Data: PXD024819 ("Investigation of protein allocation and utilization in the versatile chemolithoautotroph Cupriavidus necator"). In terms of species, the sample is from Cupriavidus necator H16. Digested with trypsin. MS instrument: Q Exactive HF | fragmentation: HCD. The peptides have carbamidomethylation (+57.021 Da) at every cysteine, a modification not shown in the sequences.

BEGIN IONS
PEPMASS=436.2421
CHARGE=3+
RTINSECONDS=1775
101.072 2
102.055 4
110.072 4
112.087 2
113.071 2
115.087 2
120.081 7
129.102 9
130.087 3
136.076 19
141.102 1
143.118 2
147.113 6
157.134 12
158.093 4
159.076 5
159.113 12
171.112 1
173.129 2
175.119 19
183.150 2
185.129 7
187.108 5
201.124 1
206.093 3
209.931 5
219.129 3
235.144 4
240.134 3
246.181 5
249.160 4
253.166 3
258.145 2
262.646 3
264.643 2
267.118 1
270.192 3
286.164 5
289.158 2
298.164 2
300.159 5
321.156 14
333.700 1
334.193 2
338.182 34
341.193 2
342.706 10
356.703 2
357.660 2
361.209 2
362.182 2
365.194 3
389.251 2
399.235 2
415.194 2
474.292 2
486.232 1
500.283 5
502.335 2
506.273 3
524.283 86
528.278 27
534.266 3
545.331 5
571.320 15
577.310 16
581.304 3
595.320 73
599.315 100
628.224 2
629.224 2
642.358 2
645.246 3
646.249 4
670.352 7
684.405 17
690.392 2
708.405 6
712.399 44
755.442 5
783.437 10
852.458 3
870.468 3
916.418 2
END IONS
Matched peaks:
b5: 599.315
y4: 524.283
y5: 595.320
b6: 712.399
y2: 338.182
b4: 528.278
imm. Y: 136.076
y1: 175.119
a6: 684.405
y5-H2O: 577.310
a5: 571.320
y2-NH3: 321.156
int SV-CO: 159.113
int AL-CO: 157.134
b7: 783.437
int AL: 185.129
y6: 708.405
int AS: 159.076
int SV: 187.108
b5++: 300.159
a4: 500.283
a7: 755.442
imm. E: 102.055
y1-NH3: 158.093
b8-H2O: 852.458
b2: 270.192
b2-NH3: 253.166
int ASV-H2O: 240.134
y4++: 262.646
b8: 870.468
y3++: 219.129
y4-H2O: 506.273
b5-H2O: 581.304
b3: 399.235
b4++: 264.643
imm. R-NH3: 112.087
y5++: 298.164
b6++: 356.703
y5-H2O++: 289.158
int REE: 415.194
y6-H2O: 690.392
int ASV: 258.145
int REEA: 486.232
Possible sequences: {"LREEALASVYR": "99%"}
Modified residues: none
Formula: C57H95N17O18
Calculated monoisotopic mass: 1305.7041 Da
Intensity explained: 82%
Backbone bonds with an ion: 9 of 10
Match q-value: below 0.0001
Observed mass: 1305.704 Da
Residues whose order the peaks leave open: L1-R2